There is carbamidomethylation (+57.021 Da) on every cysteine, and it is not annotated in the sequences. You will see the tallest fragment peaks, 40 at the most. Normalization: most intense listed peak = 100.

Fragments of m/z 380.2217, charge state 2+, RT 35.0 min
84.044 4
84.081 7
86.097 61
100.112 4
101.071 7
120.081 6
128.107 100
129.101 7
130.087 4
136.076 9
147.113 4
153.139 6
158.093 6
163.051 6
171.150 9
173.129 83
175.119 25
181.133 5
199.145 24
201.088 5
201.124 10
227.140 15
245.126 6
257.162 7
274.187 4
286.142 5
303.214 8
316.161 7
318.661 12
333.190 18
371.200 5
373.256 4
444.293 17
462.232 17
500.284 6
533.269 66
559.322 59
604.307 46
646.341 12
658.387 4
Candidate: TVDAVVR - confident
Formula: C32H58N10O11
Theoretical neutral mass: 758.4287 Da
Cleavages seen: 6 of 6
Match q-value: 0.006
Measured neutral mass: 758.429 Da
Stretches of unproven order: none
Ion assignments: y1 +R (175.119) | y2 +V (274.187) | y3 +V (373.256) | y4 +A (444.293) | y5 +D (559.322) | y6 +V (658.387) | b2 +TV (201.124) | y1-NH3 (158.093) | y2-NH3 (257.162) | a2 (173.129) | internal-VDA (286.142)

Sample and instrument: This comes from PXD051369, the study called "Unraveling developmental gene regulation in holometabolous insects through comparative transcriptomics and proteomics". The sample originates from Bombyx mori. Sample details: material: whole animal; time: pupa, day 3 post-pupation; stage: pupa. Protease: trypsin. Data were collected with HCD fragmentation on Orbitrap Exploris 480.